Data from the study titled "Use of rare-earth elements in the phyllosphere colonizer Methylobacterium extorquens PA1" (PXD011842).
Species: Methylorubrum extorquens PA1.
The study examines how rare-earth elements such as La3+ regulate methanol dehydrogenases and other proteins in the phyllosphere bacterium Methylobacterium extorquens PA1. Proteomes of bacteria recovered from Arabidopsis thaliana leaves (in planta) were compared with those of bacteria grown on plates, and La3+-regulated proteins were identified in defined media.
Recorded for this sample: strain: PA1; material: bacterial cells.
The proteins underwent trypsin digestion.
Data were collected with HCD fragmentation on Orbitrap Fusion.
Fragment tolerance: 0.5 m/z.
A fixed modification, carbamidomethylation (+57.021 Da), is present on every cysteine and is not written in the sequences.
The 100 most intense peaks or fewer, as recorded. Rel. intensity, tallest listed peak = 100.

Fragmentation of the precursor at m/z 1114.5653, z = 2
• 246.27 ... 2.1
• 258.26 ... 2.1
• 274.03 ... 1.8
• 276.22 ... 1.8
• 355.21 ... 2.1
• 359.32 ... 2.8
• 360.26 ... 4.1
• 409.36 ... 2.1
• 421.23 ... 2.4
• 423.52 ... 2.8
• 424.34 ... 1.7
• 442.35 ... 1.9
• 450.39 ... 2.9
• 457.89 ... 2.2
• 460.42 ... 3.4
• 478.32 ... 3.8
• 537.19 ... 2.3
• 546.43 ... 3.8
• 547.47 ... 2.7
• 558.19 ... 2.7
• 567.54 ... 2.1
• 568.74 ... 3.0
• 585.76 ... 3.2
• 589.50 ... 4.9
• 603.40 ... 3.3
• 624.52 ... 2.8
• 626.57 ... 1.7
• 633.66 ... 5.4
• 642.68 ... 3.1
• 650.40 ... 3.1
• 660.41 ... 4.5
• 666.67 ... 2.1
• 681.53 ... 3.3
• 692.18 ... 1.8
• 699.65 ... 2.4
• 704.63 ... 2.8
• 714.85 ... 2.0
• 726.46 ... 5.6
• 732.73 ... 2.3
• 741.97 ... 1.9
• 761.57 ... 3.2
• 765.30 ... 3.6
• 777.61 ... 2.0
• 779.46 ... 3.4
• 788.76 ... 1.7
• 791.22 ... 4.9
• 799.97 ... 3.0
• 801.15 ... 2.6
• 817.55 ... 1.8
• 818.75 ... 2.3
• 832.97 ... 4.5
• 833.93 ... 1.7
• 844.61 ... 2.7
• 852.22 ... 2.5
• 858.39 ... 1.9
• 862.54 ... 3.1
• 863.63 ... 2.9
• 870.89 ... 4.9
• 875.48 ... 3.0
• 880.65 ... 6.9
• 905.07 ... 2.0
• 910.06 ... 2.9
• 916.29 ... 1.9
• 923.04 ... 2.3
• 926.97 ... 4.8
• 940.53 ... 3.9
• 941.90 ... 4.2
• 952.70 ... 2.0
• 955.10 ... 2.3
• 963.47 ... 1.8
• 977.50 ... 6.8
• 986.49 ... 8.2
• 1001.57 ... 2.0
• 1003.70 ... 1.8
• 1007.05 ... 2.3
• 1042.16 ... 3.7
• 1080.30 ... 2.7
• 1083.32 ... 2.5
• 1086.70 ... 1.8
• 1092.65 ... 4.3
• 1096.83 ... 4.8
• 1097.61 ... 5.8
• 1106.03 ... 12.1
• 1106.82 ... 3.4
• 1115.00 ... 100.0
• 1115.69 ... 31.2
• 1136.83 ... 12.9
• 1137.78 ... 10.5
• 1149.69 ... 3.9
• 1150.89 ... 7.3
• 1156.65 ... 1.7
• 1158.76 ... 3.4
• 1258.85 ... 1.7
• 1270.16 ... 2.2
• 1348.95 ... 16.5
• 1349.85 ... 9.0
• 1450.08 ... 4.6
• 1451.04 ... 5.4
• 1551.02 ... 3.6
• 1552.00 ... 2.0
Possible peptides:
1) GAQ[Deamidated]YGSLTTPDPVTLHETLAR (prob. 95%)
Mods: deamidation on Q3
Elemental formula: C97H154N26O34
Theoretical neutral mass: 2227.1121 Da
Matched intensity: 30%
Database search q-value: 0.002
Peak identities: 246.27: y2, 258.26: b3, 359.32: y3, 421.23: b4, 450.39: a5, 478.32: b5, 589.50: y5, 626.57: y11²⁺, 650.40: a7, 660.41: b7-H2O, 726.46: y6, 761.57: b8-H2O, 779.46: b8, 862.54: b9-H2O, 880.65: b9, 940.53: y8, 977.50: b10, 986.49: y18²⁺, 1092.65: b11, 1106.03: precursor-H2O²⁺, 1136.83: y10, 1137.78: y10 iso1, 1348.95: y12, 1349.85: y12 iso1, 1450.08: y13, 1551.02: y14, 1552.00: y14 iso1